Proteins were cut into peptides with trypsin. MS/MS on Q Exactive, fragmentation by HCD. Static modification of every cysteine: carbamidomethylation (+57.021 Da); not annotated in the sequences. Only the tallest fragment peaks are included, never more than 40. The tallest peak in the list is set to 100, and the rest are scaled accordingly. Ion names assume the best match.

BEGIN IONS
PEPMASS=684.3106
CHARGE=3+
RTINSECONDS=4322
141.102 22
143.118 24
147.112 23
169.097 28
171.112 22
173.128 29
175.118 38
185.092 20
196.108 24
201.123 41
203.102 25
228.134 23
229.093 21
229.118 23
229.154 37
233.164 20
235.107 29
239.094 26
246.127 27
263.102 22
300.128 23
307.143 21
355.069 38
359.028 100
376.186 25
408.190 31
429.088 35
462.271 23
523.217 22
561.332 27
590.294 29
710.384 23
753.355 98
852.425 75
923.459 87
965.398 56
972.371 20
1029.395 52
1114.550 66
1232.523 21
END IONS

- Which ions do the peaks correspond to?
  753.36 → b7
923.46 → b9
852.43 → b8
965.40 → y10-CH4SO
1029.40 → y10
408.19 → y3
590.29 → b6
169.10 → b2-NH3
147.11 → y1
228.13 → internal AVG
523.22 → y4
307.14 → y2
972.37 → y9

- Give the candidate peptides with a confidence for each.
  * KGAFDAYVAVGGGSTM[+15.9949]DTCK - 99%

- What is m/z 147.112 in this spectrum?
  m/z: 147.112 | Ion: y1 | Description: the last residue (K), charge 1+

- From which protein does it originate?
  Hydroxyacid-oxoacid transhydrogenase, mitochondrial (A0A8D1VXQ2), residues 177 to 196; the same sequence is also encoded elsewhere (other genes: 8).